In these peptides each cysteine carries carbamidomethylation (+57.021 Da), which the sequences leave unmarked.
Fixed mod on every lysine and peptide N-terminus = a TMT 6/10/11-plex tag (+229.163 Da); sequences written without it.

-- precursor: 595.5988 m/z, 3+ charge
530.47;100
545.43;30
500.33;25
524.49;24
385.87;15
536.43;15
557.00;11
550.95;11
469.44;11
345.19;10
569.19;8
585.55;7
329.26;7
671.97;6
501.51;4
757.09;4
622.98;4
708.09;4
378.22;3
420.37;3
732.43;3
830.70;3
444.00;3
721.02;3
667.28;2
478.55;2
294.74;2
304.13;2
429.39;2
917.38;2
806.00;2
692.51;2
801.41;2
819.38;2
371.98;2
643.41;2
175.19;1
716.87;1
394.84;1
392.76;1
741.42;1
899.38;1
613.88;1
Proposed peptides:
  DSRS[+79.9663]LSYS[+79.9663]PVER, moderate
  DS[+79.9663]RSLSYS[+79.9663]PVER, very weak
Source protein: Serine/arginine repetitive matrix protein 2 (SRRM2, Q9UQ35)
Protein positions: 2687-2698
Peaks accounted for (best match): b3++ = 294.74 | y2 = 304.13 | b4-H3PO4++ = 329.26 | b1 = 345.19 | b4++ = 378.22 | b5-H3PO4++ = 385.87 | b6-H3PO4++ = 429.39 | b6-H2O++ = 469.44 | b6++ = 478.55 | y4 = 500.33 | y4 iso1 = 501.51 | b7-H2O++ = 550.95 | y5-H3PO4 = 569.19 | y5 = 667.28 | y11-H3PO4++ = 671.97 | b10-H3PO4++ = 692.51 | y11++ = 721.02 | b11-H3PO4++ = 757.09 | b11++ = 806.00 | y7-H3PO4 = 819.38 | y7 = 917.38

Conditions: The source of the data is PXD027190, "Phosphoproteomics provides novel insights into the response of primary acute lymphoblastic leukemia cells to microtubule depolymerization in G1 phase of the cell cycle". Derived from Homo sapiens. Experimental condition: strain: ALL-5 primary acute lymphoblastic leukemia cells; material: cells (G1 phase, elutriated); health: acute lymphoblastic leukemia; medium: Iscove's Modified Dulbecco's Medium with supplements; extract: phosphopeptide enriched (TiO2 and Fe-NTA). Cleavage enzyme: trypsin. Data acquired on Orbitrap Fusion Lumos. The fragment scans are low resolution (about ±0.5 m/z).